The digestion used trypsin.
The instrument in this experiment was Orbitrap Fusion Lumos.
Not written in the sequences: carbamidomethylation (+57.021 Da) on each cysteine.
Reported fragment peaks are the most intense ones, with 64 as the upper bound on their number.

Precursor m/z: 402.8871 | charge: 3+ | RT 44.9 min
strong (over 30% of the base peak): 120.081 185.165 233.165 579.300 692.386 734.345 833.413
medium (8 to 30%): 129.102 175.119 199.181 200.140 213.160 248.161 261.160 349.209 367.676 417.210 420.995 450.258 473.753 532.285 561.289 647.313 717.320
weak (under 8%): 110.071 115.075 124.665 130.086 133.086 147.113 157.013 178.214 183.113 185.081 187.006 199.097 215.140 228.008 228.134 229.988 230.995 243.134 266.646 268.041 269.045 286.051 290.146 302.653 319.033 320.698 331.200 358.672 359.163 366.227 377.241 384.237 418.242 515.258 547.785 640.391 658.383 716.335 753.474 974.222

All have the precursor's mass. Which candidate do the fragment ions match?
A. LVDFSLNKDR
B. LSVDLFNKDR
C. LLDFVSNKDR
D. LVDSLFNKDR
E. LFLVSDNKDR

The answer is E.

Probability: 99%
Fragment matches: 120.081 Imm-F, 175.119 y1, 185.165 int. LV-CO, 213.160 int. LV, 233.165 a2, 261.160 b2, 266.646 y4++, 290.146 y2, 358.672 y6-H2O++, 359.163 y6-NH3++, 367.676 y6++, 417.210 y7++, 418.242 y3, 450.258 b8-H2O++, 473.753 y8++, 515.258 y4-NH3, 532.285 y4, 647.313 y5, 716.335 y6-H2O, 717.320 y6-NH3, 734.345 y6, 833.413 y7